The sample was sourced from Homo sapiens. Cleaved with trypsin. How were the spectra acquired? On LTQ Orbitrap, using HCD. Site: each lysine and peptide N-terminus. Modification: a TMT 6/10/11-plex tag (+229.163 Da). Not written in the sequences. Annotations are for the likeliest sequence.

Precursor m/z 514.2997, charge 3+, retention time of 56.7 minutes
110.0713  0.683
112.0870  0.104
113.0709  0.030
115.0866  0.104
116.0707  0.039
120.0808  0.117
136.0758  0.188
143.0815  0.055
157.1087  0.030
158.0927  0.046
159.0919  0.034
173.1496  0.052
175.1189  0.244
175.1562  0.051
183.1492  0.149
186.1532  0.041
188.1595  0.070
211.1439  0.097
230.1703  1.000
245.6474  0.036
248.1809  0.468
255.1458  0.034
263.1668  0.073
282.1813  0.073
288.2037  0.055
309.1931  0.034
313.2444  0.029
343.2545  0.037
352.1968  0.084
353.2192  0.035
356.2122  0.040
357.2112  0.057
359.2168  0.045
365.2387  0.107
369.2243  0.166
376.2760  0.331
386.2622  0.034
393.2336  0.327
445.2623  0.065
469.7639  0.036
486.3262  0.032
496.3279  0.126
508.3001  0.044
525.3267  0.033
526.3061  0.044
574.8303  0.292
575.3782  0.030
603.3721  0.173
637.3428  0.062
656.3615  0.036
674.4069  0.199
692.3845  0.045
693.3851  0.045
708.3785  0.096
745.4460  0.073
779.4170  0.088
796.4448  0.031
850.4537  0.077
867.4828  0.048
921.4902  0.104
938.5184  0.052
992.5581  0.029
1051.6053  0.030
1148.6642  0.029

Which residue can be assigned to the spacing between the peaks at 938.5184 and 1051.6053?
Difference 113.0869, in line with leucine or isoleucine (L/I) (residue mass 113.0841).

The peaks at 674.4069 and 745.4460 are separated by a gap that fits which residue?
A gap of 71.0391 fits alanine (A), residue mass 71.0371.

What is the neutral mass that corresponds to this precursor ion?
1539.877 Da, which is the difference m/z − 1.00728 multiplied by 3.

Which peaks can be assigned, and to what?
112.0870 imm. R-17, 136.0758 imm. Y, 157.1087 y1-18, 158.0927 y1-17, 175.1189 y1, 230.1703 cleaved tag, 255.1458 y2-17, 263.1668 y4^2, 282.1813 internal PLA, 352.1968 y3-17, 353.2192 internal PLAA, 365.2387 a1, 369.2243 y3, 393.2336 b1, 469.7639 y9^2, 508.3001 precursor-18^3, 525.3267 y4, 526.3061 y10^2, 574.8303 y11^2, 575.3782 a3, 603.3721 b3, 637.3428 y5-17, 674.4069 b4, 708.3785 y6-17, 745.4460 b5, 779.4170 y7-17, 796.4448 y7, 850.4537 y8-17, 867.4828 y8, 921.4902 y9-17, 938.5184 y9, 1051.6053 y10, 1148.6642 y11

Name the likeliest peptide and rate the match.
YPLAAAAERPPR
Match confidence: secure, 99%
Other contenders: none

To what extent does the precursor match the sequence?
theoretical_mz=514.2981; error=+3.1 ppm.

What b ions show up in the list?
b1, b3, b4 and b5.

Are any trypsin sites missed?
None present.